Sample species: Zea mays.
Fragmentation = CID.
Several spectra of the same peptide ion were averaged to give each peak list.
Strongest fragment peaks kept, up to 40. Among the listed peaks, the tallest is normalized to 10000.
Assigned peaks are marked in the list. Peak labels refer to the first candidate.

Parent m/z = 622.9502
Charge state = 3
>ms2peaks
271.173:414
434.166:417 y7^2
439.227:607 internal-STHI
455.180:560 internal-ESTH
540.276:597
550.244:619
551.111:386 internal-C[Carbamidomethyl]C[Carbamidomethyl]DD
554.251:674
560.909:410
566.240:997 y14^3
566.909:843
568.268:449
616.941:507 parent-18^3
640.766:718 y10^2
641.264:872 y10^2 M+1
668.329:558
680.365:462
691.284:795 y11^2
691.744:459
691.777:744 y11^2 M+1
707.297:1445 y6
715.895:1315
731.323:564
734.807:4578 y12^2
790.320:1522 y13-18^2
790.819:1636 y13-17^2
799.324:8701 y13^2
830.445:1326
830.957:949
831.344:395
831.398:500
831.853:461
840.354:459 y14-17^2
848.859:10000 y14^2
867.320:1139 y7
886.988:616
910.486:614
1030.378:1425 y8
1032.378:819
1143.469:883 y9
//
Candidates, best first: {"GLVESTHIYC[Carbamidomethyl]C[Carbamidomethyl]DDVAK": "confident, 99%"}
PTMs: carbamidomethylation on C10 and carbamidomethylation on C11; Calculated mass: 1865.8288 Da; Share of listed intensity explained: 75%